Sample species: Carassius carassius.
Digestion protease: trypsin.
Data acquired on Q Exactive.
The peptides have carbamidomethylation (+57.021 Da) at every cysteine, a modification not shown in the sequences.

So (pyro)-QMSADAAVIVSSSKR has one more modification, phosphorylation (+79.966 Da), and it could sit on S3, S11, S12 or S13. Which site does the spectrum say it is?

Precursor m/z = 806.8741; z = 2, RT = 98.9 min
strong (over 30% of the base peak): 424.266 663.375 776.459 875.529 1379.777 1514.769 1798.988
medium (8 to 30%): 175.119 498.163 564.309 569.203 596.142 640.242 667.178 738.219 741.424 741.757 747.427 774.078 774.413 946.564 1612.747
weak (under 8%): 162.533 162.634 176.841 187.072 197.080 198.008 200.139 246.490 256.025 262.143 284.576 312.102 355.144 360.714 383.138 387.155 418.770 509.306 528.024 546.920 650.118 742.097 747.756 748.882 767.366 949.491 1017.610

The site is S3: (pyro)-QMS(ph)ADAAVIVSSSKR. A fit to y(6) at 663.375, y(7) at 776.459 and y(8) at 875.529 is obtained with S3 and not with S11. A modification at S3 accounts for y(6) at 663.375, y(7) at 776.459 and y(8) at 875.529, whereas one at S12 does not. The ions y(6) at 663.375, y(7) at 776.459 and y(8) at 875.529 fit S3 and not S13.

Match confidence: almost certain, 99%
Labelled peaks: y(1) at 175.12, b(3)-H3PO4 at 312.10, b(4)-H3PO4 at 383.14, b(5)-H3PO4 at 498.16, y(10)^2 at 509.31, y(5) at 564.31, b(6)-H3PO4 at 569.20, b(5) at 596.14, b(7)-H3PO4 at 640.24, y(6) at 663.38, b(6) at 667.18, b(7) at 738.22, y(7) at 776.46, y(8) at 875.53, y(9) at 946.56, y(10) at 1017.61, prec at 1612.75